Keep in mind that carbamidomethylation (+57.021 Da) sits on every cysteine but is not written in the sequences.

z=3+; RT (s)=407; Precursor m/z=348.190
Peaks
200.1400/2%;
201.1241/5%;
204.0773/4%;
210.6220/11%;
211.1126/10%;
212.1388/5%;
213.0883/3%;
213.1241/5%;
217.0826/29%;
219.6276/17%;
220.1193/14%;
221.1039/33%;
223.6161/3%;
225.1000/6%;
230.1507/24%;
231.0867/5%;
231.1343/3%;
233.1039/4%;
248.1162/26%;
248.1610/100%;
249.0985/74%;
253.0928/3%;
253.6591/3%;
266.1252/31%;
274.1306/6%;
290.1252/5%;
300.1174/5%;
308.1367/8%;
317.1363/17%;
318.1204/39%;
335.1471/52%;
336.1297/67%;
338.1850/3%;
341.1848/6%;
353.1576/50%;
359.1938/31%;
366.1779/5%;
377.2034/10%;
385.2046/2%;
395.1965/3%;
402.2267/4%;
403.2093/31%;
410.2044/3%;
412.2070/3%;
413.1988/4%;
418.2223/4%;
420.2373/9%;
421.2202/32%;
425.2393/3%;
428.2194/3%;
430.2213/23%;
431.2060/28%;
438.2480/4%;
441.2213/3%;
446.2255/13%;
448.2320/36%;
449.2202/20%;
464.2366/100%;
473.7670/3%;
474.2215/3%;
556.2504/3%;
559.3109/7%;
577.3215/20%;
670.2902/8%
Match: QHSILSETK - 99%
Elemental formula: C44H75N13O16 | Calculated mass: 1041.5455 Da | Matched intensity: 65% | Bonds covered: 6 of 8 | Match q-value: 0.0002 | Source protein: Endoribonuclease CG2145-like (LOC113518102, A0A6J1WSG1) | Residues: 278-286 | Protein's organism: Galleria mellonella | Stretches of unproven order: Q1-H2, T8-K9
Annotation:
248.1610	y2+
464.2366	y4+
249.0985	b2-NH3+
336.1297	b3-NH3+
335.1471	b3-H2O+
353.1576	b3+
448.2320	b4-H2O+
359.1938	y3-H2O+
266.1252	b2+
217.0826	SE internal
248.1162	b2-H2O+
230.1507	y2-H2O+
577.3215	y5+
449.2202	b4-NH3+
446.2255	y4-H2O+
377.2034	y3+
559.3109	y5-H2O+
225.1000	HS internal
201.1241	SI internal
231.1343	y2-NH3+
338.1850	HSI internal
223.6161	y4-H2O++

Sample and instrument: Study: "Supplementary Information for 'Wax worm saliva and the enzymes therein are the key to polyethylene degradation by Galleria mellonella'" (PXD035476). The sample was prepared from Galleria mellonella. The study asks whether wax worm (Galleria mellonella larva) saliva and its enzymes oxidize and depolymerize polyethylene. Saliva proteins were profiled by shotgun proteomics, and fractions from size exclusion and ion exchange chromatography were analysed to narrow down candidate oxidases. Sample details: material: saliva; time: larva; medium: beeswax. Enzymatic digestion was performed using trypsin. Analysis was carried out on Q Exactive HF.